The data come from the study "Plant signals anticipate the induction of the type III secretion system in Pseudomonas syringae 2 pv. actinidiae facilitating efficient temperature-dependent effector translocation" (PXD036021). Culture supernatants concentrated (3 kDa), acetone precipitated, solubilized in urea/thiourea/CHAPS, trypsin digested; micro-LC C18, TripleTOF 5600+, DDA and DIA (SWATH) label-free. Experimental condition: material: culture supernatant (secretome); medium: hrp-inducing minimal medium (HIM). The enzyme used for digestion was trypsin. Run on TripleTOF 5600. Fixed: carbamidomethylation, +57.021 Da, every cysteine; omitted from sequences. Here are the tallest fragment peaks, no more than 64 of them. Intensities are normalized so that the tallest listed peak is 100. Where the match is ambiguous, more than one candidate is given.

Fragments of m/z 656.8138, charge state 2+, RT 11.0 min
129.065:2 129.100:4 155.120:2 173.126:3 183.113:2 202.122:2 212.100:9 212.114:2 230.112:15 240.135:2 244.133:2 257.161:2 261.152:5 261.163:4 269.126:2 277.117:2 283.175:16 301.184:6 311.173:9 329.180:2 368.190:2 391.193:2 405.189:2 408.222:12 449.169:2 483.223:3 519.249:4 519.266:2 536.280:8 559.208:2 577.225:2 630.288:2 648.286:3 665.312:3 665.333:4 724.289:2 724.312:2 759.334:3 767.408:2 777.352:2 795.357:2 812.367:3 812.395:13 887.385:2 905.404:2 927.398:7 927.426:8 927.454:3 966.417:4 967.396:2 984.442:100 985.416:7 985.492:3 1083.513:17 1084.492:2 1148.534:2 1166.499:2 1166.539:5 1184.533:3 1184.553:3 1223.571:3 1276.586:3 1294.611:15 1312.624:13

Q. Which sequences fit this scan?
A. AGTVGDFEQFNK
Match probability: 99%
Other contenders: -

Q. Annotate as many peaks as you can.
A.
ion	m/z
b2	129.07
y1-H2O	129.10
a3	202.12
b3-H2O	212.10
b3	230.11
y2-NH3	244.13
y2	261.15
int. FE	277.12
a4	301.18
b4-H2O	311.17
b4	329.18
b5-H2O	368.19
y3-NH3	391.19
y3	408.22
b6-H2O	483.22
y4-NH3	519.25
y4	536.28
b7-H2O	630.29
b7	648.29
y5	665.33
b8-H2O	759.33
b8	777.35
y6-NH3	795.36
y6	812.40
b9-H2O	887.39
b9	905.40
y7	927.43
y8-H2O	966.42
y8	984.44
y9	1083.51
b11	1166.50
y10-H2O	1166.54
y10	1184.55
y11-H2O	1223.57